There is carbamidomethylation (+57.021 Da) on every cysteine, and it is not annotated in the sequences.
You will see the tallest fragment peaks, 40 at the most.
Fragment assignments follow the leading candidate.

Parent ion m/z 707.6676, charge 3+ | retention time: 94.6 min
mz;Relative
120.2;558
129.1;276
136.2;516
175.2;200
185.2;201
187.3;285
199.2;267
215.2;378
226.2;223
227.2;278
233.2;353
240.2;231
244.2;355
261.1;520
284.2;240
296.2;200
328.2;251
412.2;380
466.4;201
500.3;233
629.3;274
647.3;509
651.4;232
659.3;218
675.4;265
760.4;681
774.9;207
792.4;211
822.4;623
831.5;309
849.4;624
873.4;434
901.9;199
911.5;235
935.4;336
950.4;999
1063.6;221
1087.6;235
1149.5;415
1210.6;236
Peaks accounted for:
| m/z | ion |
|---|---|
| 175.2 | y1 +R |
| 466.4 | y3 +QY |
| 629.3 | y4 +Y |
| 792.4 | y5 +Y |
| 849.4 | y6 +G |
| 950.4 | y7 +T |
| 1063.6 | y8 +I |
| 1210.6 | y9 +F |
| 261.1 | b2 +ME |
| 215.2 | b4++ +PA |
| 500.3 | b5 +A |
| 911.5 | b8 +PWQ |
| 233.2 | a2 |
| 120.2 | immonium F |
| 136.2 | immonium Y |
Best hit: MEPAAPWQFITGYYQYR (confidence 0.65); alternatively MEPAAPWQFLTGYYQYR (confidence 0.35)
These differ only by I and L, which have the same mass.

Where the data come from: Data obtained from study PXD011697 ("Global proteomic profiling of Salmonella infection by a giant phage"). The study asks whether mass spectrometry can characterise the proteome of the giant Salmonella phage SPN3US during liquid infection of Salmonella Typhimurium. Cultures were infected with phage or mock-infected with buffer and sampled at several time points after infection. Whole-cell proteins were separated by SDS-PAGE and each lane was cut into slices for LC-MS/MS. The protein sample was treated with trypsin for digestion. The spectra were recorded on Orbitrap Fusion Lumos. Fragment masses are of low resolution, good to about 0.5 m/z.